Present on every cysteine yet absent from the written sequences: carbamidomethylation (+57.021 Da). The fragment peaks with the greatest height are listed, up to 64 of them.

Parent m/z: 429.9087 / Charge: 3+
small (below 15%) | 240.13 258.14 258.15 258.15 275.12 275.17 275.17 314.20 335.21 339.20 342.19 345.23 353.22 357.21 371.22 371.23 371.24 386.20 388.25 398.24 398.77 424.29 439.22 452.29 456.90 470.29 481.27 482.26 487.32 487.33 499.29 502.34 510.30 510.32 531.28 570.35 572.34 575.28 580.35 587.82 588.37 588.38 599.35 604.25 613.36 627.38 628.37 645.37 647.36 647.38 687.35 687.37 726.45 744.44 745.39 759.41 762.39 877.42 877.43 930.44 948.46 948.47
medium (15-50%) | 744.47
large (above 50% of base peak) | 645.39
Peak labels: 510.32 (y4) | 647.38 (y5 +H) | 877.43 (y7 +DD) | 439.22 (y7^2) | 948.47 (y8 +A) | 531.28 (y9^2 +I) | 587.82 (y10^2 +L)
Sequences that fit:
#1 ILIADDHHVVR - 90%
Chemical formula: C57H94N18O16 | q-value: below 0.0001 | Stretches of unproven order: H8-R11
Probably mixed in: LVGTVIQK, charge 2, m/z 429.28; its peaks: 275.17 (y2) | 371.23 (b4) | 388.25 (y3) | 487.33 (y4) | 645.39 (y6) | 744.47 (y7)

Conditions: The material is from Chryseobacterium nematophagum. Conditions of this sample: material: culture supernatant (secreted proteins); genotype: wild type; time: overnight culture; extract: TCA precipitation. Peptides were produced with trypsin as the protease. The experiment used timsTOF HT as its mass spectrometer.